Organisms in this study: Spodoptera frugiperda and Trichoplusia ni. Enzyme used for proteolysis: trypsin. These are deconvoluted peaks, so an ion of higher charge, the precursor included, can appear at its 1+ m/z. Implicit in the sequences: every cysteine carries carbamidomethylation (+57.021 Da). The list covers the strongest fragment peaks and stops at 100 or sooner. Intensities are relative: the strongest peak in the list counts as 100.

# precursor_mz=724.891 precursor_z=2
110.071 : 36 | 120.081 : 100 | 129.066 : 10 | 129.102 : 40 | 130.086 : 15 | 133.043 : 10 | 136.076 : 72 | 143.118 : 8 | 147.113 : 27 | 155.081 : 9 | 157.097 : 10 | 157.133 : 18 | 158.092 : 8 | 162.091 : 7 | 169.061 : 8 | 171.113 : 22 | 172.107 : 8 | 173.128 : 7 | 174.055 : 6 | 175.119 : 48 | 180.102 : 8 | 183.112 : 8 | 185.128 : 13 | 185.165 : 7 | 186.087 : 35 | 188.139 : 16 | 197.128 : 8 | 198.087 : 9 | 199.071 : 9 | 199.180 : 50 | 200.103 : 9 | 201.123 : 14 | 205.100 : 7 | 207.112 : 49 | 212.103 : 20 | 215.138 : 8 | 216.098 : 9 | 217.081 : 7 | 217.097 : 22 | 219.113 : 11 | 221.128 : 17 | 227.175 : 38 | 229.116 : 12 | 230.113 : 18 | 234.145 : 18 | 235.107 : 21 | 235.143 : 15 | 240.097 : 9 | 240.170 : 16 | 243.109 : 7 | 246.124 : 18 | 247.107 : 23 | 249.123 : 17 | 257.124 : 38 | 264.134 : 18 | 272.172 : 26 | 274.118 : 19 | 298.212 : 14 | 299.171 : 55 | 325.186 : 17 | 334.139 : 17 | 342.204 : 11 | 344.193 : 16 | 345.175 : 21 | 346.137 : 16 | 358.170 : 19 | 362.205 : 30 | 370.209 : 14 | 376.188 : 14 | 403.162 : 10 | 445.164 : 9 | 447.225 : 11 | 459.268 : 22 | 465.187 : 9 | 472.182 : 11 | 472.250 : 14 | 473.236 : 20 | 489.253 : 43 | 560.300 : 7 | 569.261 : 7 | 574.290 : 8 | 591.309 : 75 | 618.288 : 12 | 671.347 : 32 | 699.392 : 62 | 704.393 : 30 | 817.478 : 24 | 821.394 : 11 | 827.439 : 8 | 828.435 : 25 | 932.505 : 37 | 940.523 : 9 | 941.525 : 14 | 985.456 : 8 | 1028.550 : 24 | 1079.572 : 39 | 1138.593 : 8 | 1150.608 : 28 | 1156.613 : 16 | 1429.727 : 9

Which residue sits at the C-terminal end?
Lysine (K).

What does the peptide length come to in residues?
Residue count: 13.

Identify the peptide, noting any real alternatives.
IGQAFDLITQQSK (0.99)

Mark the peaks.
120.081 -> imm(F), 129.102 -> y1-H2O, 130.086 -> y1-NH3, 143.118 -> a2, 147.113 -> y1, 171.113 -> b2, 234.145 -> y2, 257.124 -> int(GQA), 299.171 -> b3, 334.139 -> int(AFD), 342.204 -> int(DLI), 344.193 -> y3-H2O, 345.175 -> y3-NH3, 358.170 -> int(TQQ), 362.205 -> y3, 370.209 -> b4, 376.188 -> int(FDL), 447.225 -> int(AFDL), 472.250 -> y4-H2O, 473.236 -> y4-NH3, 591.309 -> y5, 704.393 -> y6, 817.478 -> y7, 932.505 -> y8, 1079.572 -> y9, 1150.608 -> y10

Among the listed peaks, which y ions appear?
y1, y2, y3, y5, y6, y7, y8, y9 and y10.

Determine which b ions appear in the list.
b2, b3 and b4.

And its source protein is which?
Leucine-rich PPR motif-containing protein, mitochondrial (LOC118271969, A0A9R0EXM1, Spodoptera frugiperda), residues 778 to 790; it is shared, with other genes numbering 1.

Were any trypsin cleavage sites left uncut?
No, none.